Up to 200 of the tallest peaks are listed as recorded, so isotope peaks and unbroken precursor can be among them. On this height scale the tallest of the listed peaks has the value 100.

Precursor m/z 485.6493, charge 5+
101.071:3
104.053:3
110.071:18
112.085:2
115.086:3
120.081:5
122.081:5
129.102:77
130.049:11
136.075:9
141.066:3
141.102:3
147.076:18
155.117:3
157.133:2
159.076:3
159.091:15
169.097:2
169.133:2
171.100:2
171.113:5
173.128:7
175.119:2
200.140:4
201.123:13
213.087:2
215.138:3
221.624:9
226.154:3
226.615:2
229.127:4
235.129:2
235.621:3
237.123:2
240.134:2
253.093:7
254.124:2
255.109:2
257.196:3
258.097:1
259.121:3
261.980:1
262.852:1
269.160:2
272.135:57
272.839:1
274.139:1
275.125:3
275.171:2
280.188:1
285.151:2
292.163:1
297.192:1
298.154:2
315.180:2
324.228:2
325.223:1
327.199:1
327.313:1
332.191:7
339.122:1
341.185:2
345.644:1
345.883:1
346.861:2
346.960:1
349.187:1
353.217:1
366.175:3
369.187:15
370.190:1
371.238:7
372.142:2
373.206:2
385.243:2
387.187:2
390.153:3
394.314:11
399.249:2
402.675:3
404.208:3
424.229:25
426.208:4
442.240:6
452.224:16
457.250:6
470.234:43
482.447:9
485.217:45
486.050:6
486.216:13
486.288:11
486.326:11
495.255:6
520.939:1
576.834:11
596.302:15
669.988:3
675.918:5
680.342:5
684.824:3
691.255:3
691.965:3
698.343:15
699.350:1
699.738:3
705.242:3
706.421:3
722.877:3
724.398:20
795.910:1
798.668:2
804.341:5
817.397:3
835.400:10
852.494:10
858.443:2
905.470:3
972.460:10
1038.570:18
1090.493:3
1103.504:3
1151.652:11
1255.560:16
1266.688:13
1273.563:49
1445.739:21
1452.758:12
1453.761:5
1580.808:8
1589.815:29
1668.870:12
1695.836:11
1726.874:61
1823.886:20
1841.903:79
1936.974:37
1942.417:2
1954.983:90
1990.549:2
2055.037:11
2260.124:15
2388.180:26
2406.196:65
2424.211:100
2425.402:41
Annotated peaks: 147.08 y1 +Q, 275.17 y2 +K, 332.19 y3 +G, 495.26 y4 +Y, 596.30 y5 +T, 724.40 y6 +K, 852.49 y7 +K, 1038.57 y8 +W, 346.86 y8³⁺, 1151.65 y9 +L, 1266.69 y10 +D, 1452.76 y11 +W, 1589.82 y12 +H, 1726.87 y13 +H, 1841.90 y14 +D, 1954.98 y15 +L, 272.14 b2 +RD, 369.19 b3 +P, 470.23 b4 +T, 235.62 b4²⁺, 292.16 b5²⁺ +L, 698.34 b6 +D, 835.40 b7 +H, 972.46 b8 +H, 1273.56 b10 +WD, 130.05 y1-NH3, 1823.89 y14-H2O, 1936.97 y15-H2O, 254.12 b2-H2O, 255.11 b2-NH3, 452.22 b4-H2O, 226.62 b4-H2O²⁺, 817.40 b7-H2O, 1255.56 b10-H2O, 684.82 b11-H2O²⁺, 2260.12 b18-H2O, 442.24 a4, 2424.21 p, 213.09 int. DP, 215.14 int. TL, 253.09 int. DH, 257.20 int. KK, 275.13 int. HH, 315.18 int. WK, 349.19 int. YGK, 366.18 int. LDH, 390.15 int. DHH, 101.07 immonium Q, 110.07 immonium H, 112.09 immonium R-NH3, 136.08 immonium Y, 159.09 immonium W, 370.19 b3 13C, 699.35 b6 13C, 1453.76 y11 13C
Proposed sequence: RDPTLDHHWDLWKKTYGKQ [99%]
Monoisotopic mass: 2423.2135 Da | Intensity explained: 59% | Cleavages seen: 17 of 18 | From protein: Cathepsin S (CTSS, P25326) | Precursor neutral mass: 2423.210 Da | Residues the ladder does not order: R1-D2

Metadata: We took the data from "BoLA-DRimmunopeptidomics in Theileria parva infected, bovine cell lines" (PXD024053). Sample source (organism): Bos taurus. Peptides analyzed as is, no protease digest.